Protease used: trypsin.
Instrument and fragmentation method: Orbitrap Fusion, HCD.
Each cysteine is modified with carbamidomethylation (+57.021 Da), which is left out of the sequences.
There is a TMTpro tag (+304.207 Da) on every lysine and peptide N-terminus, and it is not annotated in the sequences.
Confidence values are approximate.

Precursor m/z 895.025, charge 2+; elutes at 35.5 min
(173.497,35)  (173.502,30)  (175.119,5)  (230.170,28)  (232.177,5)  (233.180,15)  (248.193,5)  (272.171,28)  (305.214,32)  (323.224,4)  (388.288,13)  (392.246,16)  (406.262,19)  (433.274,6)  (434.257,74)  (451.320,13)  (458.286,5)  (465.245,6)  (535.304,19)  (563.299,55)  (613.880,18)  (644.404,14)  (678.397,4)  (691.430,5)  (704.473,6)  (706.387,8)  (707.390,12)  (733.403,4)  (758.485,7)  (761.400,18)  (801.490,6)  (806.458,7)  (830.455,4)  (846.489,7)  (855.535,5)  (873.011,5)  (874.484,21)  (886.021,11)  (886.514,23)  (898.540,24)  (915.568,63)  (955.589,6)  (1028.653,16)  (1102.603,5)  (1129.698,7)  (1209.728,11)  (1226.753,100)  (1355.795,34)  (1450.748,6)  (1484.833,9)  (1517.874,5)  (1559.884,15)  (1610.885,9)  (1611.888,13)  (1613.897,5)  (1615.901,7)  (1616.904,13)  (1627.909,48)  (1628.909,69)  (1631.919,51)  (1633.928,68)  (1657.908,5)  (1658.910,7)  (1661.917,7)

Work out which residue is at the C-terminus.
Arginine (R).

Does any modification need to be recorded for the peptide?
The answer is no.

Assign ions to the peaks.
175.12 is y(1) +R; 272.17 is y(2) +P; 704.47 is y(3) +K; 915.57 is y(5) +PN; 458.29 is y(5)²⁺; 1028.65 is y(6) +L; 1129.70 is y(7) +T; 1226.75 is y(8) +P; 613.88 is y(8)²⁺; 1355.80 is y(9) +E; 678.40 is y(9)²⁺; 434.26 is b(1) +E; 563.30 is b(2) +E; 761.40 is b(4) +PT; 874.48 is b(5) +L; 1517.87 is b(8) +PNK; 801.49 is y(4)-NH3; 898.54 is y(5)-NH3; 1209.73 is y(8)-NH3; 406.26 is a(1); 535.30 is a(2); 733.40 is a(4); 846.49 is a(5); 886.02 is precursor-H2O²⁺; 886.51 is precursor-NH3²⁺; 644.40 is int. PNK; 955.59 is int. PTLPNK; 305.21 is tag ion

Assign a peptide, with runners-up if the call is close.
{"EEPTLPNKPR": "almost certain"}

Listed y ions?
y1, y2, y3, y5, y6, y7, y8 and y9.

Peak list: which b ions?
b1, b2, b4, b5 and b8.

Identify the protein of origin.
Sodium/potassium/calcium exchanger 2 (Slc24a2, O54701), residues 319 to 328.